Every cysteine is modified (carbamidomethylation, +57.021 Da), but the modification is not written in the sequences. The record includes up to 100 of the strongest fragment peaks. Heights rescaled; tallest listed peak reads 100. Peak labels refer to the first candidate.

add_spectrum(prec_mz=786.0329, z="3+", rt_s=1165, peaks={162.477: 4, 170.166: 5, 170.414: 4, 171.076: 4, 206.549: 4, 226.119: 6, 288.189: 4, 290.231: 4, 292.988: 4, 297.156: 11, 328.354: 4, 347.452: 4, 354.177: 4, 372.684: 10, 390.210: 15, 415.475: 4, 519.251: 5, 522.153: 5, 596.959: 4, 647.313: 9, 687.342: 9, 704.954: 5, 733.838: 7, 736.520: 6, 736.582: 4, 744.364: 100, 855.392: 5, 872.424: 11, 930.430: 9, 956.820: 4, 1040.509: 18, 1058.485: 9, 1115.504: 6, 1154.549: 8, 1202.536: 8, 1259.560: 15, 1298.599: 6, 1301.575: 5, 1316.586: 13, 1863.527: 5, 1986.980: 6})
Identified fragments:
internal-QP: 226.119
internal-PAQ: 297.156
internal-QPQ: 354.177
b8(2+): 372.684
y4: 390.210
y5: 519.251
y6: 647.313
b7: 687.342
b17-H2O(2+): 733.838
b8: 744.364
b19(2+): 855.392
y8: 872.424
b10: 930.430
y10: 1040.509
b11: 1058.485
b12: 1115.504
y12: 1154.549
b13: 1202.536
b14: 1259.560
y14: 1298.599
b15: 1316.586
Possible identities: {"LTSGRGDGGEQGSGGPAQPQEGASR": "99%"}
PTMs: none
Formula: C92H150N34O39
Theoretical neutral mass: 2355.0799 Da
Mass error: -1.3 ppm
Bond coverage: 12 of 24
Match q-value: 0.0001
Organism: Sparus aurata
Precursor neutral mass: 2355.077 Da

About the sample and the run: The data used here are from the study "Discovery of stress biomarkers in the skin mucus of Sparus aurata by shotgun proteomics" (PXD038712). Sample organism: Sparus aurata. Sample conditions: material: skin mucus; treatment: hypoxia. Digestion protease: trypsin. The spectra were recorded on Q Exactive.